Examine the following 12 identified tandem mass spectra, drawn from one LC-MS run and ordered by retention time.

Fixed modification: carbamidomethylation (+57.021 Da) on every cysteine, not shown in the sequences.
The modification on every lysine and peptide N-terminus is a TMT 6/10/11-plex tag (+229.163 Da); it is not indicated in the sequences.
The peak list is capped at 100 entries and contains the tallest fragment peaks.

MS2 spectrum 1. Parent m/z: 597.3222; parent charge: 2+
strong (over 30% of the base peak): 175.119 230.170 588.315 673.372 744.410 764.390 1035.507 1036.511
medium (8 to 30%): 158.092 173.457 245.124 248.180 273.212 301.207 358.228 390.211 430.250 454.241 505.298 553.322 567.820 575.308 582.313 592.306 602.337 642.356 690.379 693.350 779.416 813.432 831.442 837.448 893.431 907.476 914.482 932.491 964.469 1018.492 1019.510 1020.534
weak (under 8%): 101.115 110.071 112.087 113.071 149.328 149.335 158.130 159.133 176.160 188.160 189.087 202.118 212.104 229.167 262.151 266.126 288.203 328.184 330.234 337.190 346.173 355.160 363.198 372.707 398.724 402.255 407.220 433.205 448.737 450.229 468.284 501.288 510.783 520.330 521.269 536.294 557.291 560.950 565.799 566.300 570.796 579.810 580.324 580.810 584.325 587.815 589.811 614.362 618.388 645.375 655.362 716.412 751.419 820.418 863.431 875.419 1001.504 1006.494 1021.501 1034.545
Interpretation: AEATAASTSR 99%
PTMs: only the fixed ones; Theoretical neutral mass: 1192.6251 Da; Mass error: +4.0 ppm; Matched intensity: 46%; From protein: Synaptosomal-associated protein 29 (SNAP29, O95721); Position in protein: 53-62
Interpreted peaks: 230.17 -> cleaved tag, 175.12 -> y1, 588.32 -> parent-H2O^2+, 673.37 -> b5, 744.41 -> b6, 764.39 -> y8, 893.43 -> y9, 831.44 -> b7, 430.25 -> b2, 301.21 -> b1, 602.34 -> b4, 245.12 -> y2-NH3, 693.35 -> y7, 932.49 -> b8, 813.43 -> b7-H2O, 273.21 -> a1, 914.48 -> b8-H2O, 592.31 -> y6, 158.09 -> y1-NH3, 1001.50 -> b9-H2O, 346.17 -> y3-NH3, 501.29 -> b3, 262.15 -> y2, 433.21 -> y4-NH3, 112.09 -> imm R-NH3, 521.27 -> y5, 655.36 -> b5-H2O, 875.42 -> y9-H2O, 402.26 -> a2, 189.09 -> internal ST, 450.23 -> y4, 584.33 -> b4-H2O, 363.20 -> y3, 645.38 -> a5, 716.41 -> a6

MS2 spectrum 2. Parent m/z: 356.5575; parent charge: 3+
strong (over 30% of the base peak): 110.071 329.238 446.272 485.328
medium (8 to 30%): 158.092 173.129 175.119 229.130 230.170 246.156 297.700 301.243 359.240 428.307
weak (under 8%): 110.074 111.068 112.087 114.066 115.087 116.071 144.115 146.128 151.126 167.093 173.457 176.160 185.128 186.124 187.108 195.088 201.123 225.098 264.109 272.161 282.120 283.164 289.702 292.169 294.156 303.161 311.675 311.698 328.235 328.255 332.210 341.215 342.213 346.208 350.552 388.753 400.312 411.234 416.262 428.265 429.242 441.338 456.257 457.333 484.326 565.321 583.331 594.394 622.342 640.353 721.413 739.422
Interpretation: VVGHSIAR 99%
PTMs: only the fixed ones; Theoretical neutral mass: 1066.6450 Da; Mass error: +5.3 ppm; Matched intensity: 90%; From protein: Endothelial lipase (LIPG, Q9Y5X9); Position in protein: 140-147
Interpreted peaks: 110.07 -> imm H, 485.33 -> b3, 446.27 -> y4, 329.24 -> b1, 428.31 -> b2, 230.17 -> cleaved tag, 175.12 -> y1, 301.24 -> a1, 229.13 -> y2-NH3, 173.13 -> internal SI-CO, 359.24 -> y3, 246.16 -> y2, 158.09 -> y1-NH3, 201.12 -> internal SI, 400.31 -> a2, 283.16 -> y5-H2O^2+, 640.35 -> y6, 167.09 -> internal GH-CO, 350.55 -> parent-H2O^3+, 457.33 -> a3, 311.70 -> b4^2+, 195.09 -> internal GH, 292.17 -> y5^2+, 428.27 -> y4-H2O, 346.21 -> b5-H2O^2+, 583.33 -> y5, 739.42 -> y7, 622.34 -> y6-H2O, 112.09 -> imm R-NH3, 311.68 -> y6-H2O^2+, 225.10 -> internal HS, 429.24 -> y4-NH3, 565.32 -> y5-H2O, 342.21 -> y3-NH3, 272.16 -> internal SIA, 721.41 -> y7-H2O, 185.13 -> internal IA, 282.12 -> internal GHS, 264.11 -> internal GHS-H2O, 294.16 -> internal VGH

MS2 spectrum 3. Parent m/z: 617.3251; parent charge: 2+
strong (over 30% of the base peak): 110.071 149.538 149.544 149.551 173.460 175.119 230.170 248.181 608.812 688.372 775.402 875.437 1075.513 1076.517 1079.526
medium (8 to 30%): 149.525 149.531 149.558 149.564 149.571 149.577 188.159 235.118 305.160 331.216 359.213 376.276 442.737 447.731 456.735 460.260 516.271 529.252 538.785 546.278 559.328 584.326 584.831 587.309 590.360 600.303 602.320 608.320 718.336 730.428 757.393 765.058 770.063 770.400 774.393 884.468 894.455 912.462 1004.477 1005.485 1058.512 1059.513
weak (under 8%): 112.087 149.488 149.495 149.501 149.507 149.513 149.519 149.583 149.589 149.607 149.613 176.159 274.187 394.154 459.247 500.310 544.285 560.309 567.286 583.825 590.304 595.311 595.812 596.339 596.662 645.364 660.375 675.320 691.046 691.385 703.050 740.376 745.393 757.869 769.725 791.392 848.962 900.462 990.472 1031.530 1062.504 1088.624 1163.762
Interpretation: ETVESHFR 99%
PTMs: only the fixed ones; Theoretical neutral mass: 1232.6352 Da; Mass error: +0.3 ppm; Matched intensity: 37%; From protein: Mechanosensitive cation channel TMEM63A (TMEM63A, O94886); Position in protein: 242-249
Interpreted peaks: 175.12 -> y1, 608.81 -> parent-NH3^2+, 110.07 -> imm H, 230.17 -> cleaved tag, 775.40 -> b5, 875.44 -> y7, 688.37 -> b4, 608.32 -> parent-H2O^2+, 546.28 -> y4, 359.21 -> b1, 331.22 -> a1, 456.74 -> b6^2+, 912.46 -> b6, 757.39 -> b5-H2O, 774.39 -> y6, 529.25 -> y4-NH3, 559.33 -> b3, 894.46 -> b6-H2O, 305.16 -> y2-NH3, 884.47 -> a6, 460.26 -> b2, 447.73 -> b6-H2O^2+, 660.38 -> a4, 112.09 -> imm R-NH3, 459.25 -> y3, 675.32 -> y5

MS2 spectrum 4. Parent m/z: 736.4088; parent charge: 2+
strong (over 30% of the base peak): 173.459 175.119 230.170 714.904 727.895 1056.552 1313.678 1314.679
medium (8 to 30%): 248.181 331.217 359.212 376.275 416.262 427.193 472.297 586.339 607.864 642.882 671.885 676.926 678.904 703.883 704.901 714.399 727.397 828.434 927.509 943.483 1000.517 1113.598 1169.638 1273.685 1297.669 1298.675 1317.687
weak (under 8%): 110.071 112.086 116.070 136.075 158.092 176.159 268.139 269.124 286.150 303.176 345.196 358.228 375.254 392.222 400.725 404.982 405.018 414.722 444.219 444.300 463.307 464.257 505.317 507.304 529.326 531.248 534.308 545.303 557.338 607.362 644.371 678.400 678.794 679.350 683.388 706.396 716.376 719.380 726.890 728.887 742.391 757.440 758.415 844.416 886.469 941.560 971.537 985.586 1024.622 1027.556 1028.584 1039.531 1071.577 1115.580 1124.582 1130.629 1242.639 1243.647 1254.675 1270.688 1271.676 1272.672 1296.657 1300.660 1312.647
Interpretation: EINQNVEIQR 99%
PTMs: only the fixed ones; Theoretical neutral mass: 1470.7993 Da; Mass error: +2.5 ppm; Matched intensity: 37%; From protein: Protein bicaudal D homolog 2 (BICD2, Q8TD16); Position in protein: 151-160
Interpreted peaks: 727.90 -> parent-NH3^2+, 230.17 -> cleaved tag, 175.12 -> y1, 1056.55 -> b7, 359.21 -> b1, 1113.60 -> y9, 727.40 -> parent-H2O^2+, 1000.52 -> y8, 828.43 -> b5, 927.51 -> b6, 416.26 -> y3, 472.30 -> b2, 714.40 -> b4, 1169.64 -> b8, 586.34 -> b3, 331.22 -> a1, 886.47 -> y7, 286.15 -> y2-NH3, 758.42 -> y6, 644.37 -> y5, 1039.53 -> b7-NH3, 303.18 -> y2, 112.09 -> imm R-NH3, 545.30 -> y4, 444.30 -> a2, 158.09 -> y1-NH3

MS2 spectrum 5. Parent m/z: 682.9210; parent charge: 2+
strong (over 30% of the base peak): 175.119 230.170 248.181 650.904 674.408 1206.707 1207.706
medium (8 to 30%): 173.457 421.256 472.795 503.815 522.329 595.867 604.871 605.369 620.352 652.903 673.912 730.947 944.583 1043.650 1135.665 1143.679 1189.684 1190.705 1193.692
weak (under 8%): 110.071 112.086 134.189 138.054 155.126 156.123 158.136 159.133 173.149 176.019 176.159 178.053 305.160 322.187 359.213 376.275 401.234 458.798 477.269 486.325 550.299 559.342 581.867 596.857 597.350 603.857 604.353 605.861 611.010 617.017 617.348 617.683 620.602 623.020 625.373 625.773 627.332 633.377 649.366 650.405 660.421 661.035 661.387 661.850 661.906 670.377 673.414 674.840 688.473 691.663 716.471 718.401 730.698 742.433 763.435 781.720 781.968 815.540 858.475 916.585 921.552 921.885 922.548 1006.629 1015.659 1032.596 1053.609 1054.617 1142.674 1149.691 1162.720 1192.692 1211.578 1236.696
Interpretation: EKVEVFR 99%
PTMs: only the fixed ones; Theoretical neutral mass: 1363.8229 Da; Mass error: +3.3 ppm; Matched intensity: 33%; From protein: Intraflagellar transport protein 27 homolog (IFT27, Q9BW83); Position in protein: 177-183
Interpreted peaks: 674.41 -> parent-NH3^2+, 175.12 -> y1, 230.17 -> cleaved tag, 944.58 -> b4, 421.26 -> y3, 673.91 -> parent-H2O^2+, 1043.65 -> b5, 503.82 -> y6^2+, 472.80 -> b4^2+, 522.33 -> b5^2+, 595.87 -> b6^2+, 1006.63 -> y6, 359.21 -> b1, 815.54 -> b3, 916.59 -> a4, 716.47 -> b2, 1015.66 -> a5, 322.19 -> y2, 649.37 -> y5, 550.30 -> y4, 305.16 -> y2-NH3, 112.09 -> imm R-NH3, 688.47 -> a2

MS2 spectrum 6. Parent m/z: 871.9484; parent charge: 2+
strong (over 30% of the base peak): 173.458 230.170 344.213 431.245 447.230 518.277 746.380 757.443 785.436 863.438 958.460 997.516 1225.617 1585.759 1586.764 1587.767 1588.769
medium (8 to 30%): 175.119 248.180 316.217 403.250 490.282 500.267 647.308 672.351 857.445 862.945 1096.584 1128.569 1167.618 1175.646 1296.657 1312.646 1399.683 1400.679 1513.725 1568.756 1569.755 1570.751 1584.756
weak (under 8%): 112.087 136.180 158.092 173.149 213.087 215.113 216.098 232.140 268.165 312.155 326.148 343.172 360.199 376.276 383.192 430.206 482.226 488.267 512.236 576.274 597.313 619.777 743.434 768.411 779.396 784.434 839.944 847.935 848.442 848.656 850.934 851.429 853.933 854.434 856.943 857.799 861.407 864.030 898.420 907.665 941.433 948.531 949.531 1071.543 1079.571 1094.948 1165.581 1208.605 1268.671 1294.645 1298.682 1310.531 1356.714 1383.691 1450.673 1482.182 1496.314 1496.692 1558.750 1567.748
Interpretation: NSSPGLPDVAESQGR 99%
PTMs: only the fixed ones; Theoretical neutral mass: 1741.8798 Da; Mass error: +1.4 ppm; Matched intensity: 69%; From protein: Testis anion transporter 1 (SLC26A8, Q96RN1); Position in protein: 692-706
Interpreted peaks: 1225.62 -> y12, 746.38 -> y7, 785.44 -> b6, 518.28 -> b3, 958.46 -> y9, 863.44 -> parent-NH3^2+, 997.52 -> b8, 230.17 -> cleaved tag, 431.25 -> b2, 757.44 -> a6, 447.23 -> y4, 344.21 -> b1, 672.35 -> b5, 862.95 -> parent-H2O^2+, 1400.68 -> y14 isotope, 490.28 -> a3, 1312.65 -> y13, 1399.68 -> y14, 1296.66 -> b11, 175.12 -> y1, 403.25 -> a2, 316.22 -> a1, 1128.57 -> y11, 500.27 -> b3-H2O, 647.31 -> y6, 1096.58 -> b9, 1167.62 -> b10, 312.16 -> internal PDV, 213.09 -> internal PD, 1383.69 -> b12, 941.43 -> y9-NH3, 1071.54 -> y10, 232.14 -> y2, 430.21 -> y4-NH3, 861.41 -> y8, 576.27 -> y5, 158.09 -> y1-NH3, 360.20 -> y3, 768.41 -> b6-NH3, 112.09 -> imm R-NH3, 512.24 -> internal PDVAE, 216.10 -> internal SQ, 268.17 -> internal PGL, 1294.65 -> y13-H2O, 343.17 -> y3-NH3, 1268.67 -> a11, 597.31 -> b4-H2O, 383.19 -> internal GLPD, 215.11 -> y2-NH3

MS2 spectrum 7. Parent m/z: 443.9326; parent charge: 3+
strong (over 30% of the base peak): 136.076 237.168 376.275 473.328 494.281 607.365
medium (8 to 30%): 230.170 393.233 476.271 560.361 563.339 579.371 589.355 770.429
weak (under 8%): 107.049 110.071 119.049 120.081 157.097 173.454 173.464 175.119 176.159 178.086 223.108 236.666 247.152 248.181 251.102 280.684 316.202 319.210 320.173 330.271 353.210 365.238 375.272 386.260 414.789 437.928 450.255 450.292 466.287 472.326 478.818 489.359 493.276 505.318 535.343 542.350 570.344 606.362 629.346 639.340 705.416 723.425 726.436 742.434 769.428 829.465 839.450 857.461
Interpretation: YTIYSPK 99%
PTMs: only the fixed ones; Theoretical neutral mass: 1328.7746 Da; Mass error: +1.0 ppm; Matched intensity: 88%; From protein: Leucine--tRNA ligase, cytoplasmic (LARS1, Q9P2J5); Position in protein: 237-243
Interpreted peaks: 473.33 -> y2, 607.37 -> b3, 136.08 -> imm Y, 494.28 -> b2, 376.28 -> y1, 237.17 -> y2^2+, 770.43 -> b4, 560.36 -> y3, 230.17 -> cleaved tag, 393.23 -> b1, 579.37 -> a3, 589.36 -> b3-H2O, 476.27 -> b2-H2O, 742.43 -> a4, 466.29 -> a2, 723.43 -> y4, 223.11 -> internal YS-CO, 857.46 -> b5, 251.10 -> internal YS, 705.42 -> y4-H2O, 365.24 -> a1, 280.68 -> y3^2+, 542.35 -> y3-H2O, 829.47 -> a5, 839.45 -> b5-H2O, 437.93 -> parent-H2O^3+, 353.21 -> y4-H2O^2+

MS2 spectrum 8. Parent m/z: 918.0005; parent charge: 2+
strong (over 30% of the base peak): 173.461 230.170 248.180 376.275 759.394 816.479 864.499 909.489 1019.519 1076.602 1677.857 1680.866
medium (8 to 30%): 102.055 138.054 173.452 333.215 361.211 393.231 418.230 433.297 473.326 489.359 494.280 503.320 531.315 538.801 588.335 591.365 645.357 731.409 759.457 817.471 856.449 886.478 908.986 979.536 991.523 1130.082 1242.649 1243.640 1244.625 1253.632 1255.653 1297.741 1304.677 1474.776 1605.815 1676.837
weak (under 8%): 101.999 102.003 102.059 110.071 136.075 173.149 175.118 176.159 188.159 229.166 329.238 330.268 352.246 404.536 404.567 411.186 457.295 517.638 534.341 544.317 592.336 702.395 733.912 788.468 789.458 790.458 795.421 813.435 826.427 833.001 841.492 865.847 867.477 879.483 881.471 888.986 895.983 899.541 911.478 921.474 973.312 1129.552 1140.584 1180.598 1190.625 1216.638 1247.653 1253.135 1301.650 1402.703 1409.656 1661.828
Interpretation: MGLGGNPYGPAGTGK 99%
PTMs: only the fixed ones; Theoretical neutral mass: 1833.9813 Da; Mass error: +2.8 ppm; Matched intensity: 51%; From protein: Cytoplasmic dynein 2 heavy chain 1 (DYNC2H1, Q8NCM8); Position in protein: 1681-1695
Interpreted peaks: 230.17 -> cleaved tag, 759.39 -> b6, 1076.60 -> y9, 816.48 -> y7, 909.49 -> parent-NH3^2+, 376.28 -> y1, 1019.52 -> b8, 433.30 -> y2, 1304.68 -> y12, 731.41 -> a6, 759.46 -> y6, 361.21 -> b1, 991.52 -> a8, 531.32 -> b3, 591.37 -> y4, 1244.63 -> b11, 908.99 -> parent-H2O^2+, 1474.78 -> y14, 645.36 -> b5, 979.54 -> y8, 588.34 -> b4, 418.23 -> b2, 856.45 -> b7, 333.22 -> a1, 503.32 -> a3, 538.80 -> y9^2+, 534.34 -> y3, 1247.65 -> y11, 136.08 -> imm Y, 1216.64 -> a11, 1190.63 -> y10, 1301.65 -> b12, 1402.70 -> b13

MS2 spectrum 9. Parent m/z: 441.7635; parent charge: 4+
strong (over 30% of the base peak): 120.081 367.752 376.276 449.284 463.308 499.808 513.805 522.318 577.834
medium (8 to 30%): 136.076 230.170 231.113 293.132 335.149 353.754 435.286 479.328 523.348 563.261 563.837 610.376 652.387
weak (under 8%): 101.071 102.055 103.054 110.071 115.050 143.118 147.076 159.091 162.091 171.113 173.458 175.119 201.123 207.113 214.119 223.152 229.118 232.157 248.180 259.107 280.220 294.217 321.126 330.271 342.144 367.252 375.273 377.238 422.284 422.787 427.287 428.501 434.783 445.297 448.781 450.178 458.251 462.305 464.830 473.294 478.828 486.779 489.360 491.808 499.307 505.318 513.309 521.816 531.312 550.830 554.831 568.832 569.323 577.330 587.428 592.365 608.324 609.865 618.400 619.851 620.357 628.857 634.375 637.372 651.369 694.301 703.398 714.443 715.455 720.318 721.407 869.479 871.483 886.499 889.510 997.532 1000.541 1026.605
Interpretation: KFYEQFSK 99%
PTMs: only the fixed ones; Theoretical neutral mass: 1763.0226 Da; Mass error: +1.3 ppm; Matched intensity: 57%; From protein: Heat shock protein HSP 90-alpha (HSP90AA1, P07900); Position in protein: 436-443
Interpreted peaks: 463.31 -> y2, 513.81 -> b4^2+, 376.28 -> y1, 120.08 -> imm F, 449.28 -> b3^2+, 577.83 -> b5^2+, 367.75 -> b2^2+, 610.38 -> y3, 230.17 -> cleaved tag, 136.08 -> imm Y, 294.22 -> b1^2+, 101.07 -> imm Q, 102.06 -> imm E, 445.30 -> y2-H2O, 721.41 -> y4-NH3, 569.32 -> b5-NH3^2+, 232.16 -> y2^2+, 1026.61 -> b4, 592.37 -> y3-H2O, 568.83 -> b5-H2O^2+, 587.43 -> b1, 651.37 -> b6^2+, 223.15 -> y2-H2O^2+

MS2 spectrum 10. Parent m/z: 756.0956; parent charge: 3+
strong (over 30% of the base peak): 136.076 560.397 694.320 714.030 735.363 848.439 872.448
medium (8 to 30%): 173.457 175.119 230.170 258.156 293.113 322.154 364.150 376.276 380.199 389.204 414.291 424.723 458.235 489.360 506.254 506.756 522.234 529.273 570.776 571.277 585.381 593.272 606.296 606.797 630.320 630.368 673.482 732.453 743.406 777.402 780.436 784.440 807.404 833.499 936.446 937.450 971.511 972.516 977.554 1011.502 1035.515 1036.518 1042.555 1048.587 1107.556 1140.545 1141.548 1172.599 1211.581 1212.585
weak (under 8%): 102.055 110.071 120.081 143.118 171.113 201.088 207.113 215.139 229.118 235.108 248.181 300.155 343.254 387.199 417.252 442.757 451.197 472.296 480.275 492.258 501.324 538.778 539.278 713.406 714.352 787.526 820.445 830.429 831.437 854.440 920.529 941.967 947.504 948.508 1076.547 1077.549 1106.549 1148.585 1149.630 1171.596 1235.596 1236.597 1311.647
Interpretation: EIIFTSGATESNNIAIK 90%
PTMs: only the fixed ones; Theoretical neutral mass: 2265.2622 Da; Mass error: +1.2 ppm; Matched intensity: 14%; From protein: Cysteine desulfurase (NFS1, Q9Y697); Position in protein: 120-136
Interpreted peaks: 560.40 -> y3, 376.28 -> y1, 489.36 -> y2, 732.45 -> b4, 585.38 -> b3, 1048.59 -> b8, 230.17 -> cleaved tag, 673.48 -> y4, 833.50 -> b5, 977.55 -> b7, 920.53 -> b6, 1149.63 -> b9, 102.06 -> imm E, 472.30 -> b2, 120.08 -> imm F, 787.53 -> y5

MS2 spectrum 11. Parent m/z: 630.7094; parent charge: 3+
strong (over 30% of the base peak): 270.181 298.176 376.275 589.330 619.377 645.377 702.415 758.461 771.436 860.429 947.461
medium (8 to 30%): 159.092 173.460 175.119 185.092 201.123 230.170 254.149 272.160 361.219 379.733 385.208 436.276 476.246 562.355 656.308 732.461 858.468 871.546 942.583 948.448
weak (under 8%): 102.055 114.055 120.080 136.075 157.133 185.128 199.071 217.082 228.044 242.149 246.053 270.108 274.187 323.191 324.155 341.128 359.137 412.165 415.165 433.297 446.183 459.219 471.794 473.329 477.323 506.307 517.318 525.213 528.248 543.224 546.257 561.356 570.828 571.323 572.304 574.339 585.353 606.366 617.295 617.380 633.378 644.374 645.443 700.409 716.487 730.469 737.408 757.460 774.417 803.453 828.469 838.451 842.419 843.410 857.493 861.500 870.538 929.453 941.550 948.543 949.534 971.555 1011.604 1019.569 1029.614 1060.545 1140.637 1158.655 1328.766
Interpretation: STVGALLASELGWK 99%
PTMs: only the fixed ones; Theoretical neutral mass: 1889.1028 Da; Mass error: +1.9 ppm; Matched intensity: 31%; From protein: Probable gluconokinase (IDNK, Q5T6J7); Position in protein: 18-31
Interpreted peaks: 758.46 -> b6, 619.38 -> y3, 376.28 -> y1, 645.38 -> b5, 562.36 -> y2, 732.46 -> y4, 871.55 -> b7, 942.58 -> b8, 272.16 -> internal LAS, 230.17 -> cleaved tag, 159.09 -> imm W, 254.15 -> internal LAS-H2O, 948.54 -> y6, 1158.66 -> b10, 1011.60 -> b9-H2O, 1019.57 -> y7, 574.34 -> b4, 617.38 -> a5, 1140.64 -> b10-H2O, 517.32 -> b3, 102.06 -> imm E, 1029.61 -> b9, 730.47 -> a6, 861.50 -> y5, 1328.77 -> b12, 242.15 -> internal GAL

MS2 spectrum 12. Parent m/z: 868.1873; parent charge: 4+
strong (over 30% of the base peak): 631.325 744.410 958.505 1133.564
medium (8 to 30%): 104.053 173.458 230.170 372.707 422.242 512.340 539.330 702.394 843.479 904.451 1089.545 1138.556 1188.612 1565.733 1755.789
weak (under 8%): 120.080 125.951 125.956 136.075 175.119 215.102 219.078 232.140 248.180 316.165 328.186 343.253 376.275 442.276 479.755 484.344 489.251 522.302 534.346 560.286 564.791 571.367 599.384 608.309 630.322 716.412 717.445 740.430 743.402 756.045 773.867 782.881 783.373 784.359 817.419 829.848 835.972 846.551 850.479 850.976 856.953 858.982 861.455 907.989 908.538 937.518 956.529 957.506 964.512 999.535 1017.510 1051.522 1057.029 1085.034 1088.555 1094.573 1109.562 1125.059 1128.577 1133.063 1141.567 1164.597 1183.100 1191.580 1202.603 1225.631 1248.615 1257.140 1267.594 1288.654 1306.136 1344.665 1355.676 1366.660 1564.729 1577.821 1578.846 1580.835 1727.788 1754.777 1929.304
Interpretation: SGDAAIVDMVPGKPM[Oxidation]CVESFSDYPPLGR 85% / SGDAAIVDM[Oxidation]VPGKPMCVESFSDYPPLGR 10%
The site of the modification is ambiguous.
PTMs: oxidation on M15; Theoretical neutral mass: 3468.7133 Da; Mass error: +1.9 ppm; Matched intensity: 53%
Interpreted peaks under the best match: 958.51 -> b8, 631.33 -> b5, 744.41 -> b6, 702.39 -> y6, 1089.55 -> b9, 539.33 -> y5, 512.34 -> internal PGK, 230.17 -> cleaved tag, 904.45 -> y8, 104.05 -> imm M, 1188.61 -> b10, 843.48 -> b7, 1138.56 -> y10, 1267.59 -> y11, 1141.57 -> y18^2+, 560.29 -> b4, 817.42 -> y7, 215.10 -> internal VD, 328.19 -> internal IVD, 1109.56 -> y18-CH4SO^2+, 850.98 -> b13^2+ isotope, 1051.52 -> y9, 489.25 -> b3, 442.28 -> y4, 1366.66 -> y12, 232.14 -> y2, 716.41 -> a6, 175.12 -> y1, 136.08 -> imm Y, 850.48 -> b13^2+, 120.08 -> imm F, 522.30 -> y5-NH3

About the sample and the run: Sample origin: Homo sapiens. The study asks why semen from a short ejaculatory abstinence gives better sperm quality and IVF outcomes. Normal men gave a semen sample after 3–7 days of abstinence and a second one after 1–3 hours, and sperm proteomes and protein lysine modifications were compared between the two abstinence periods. Recorded for this sample: material: sperm from semen; clinical group: normal. enzyme=trypsin. Acquisition: HCD on Orbitrap Fusion.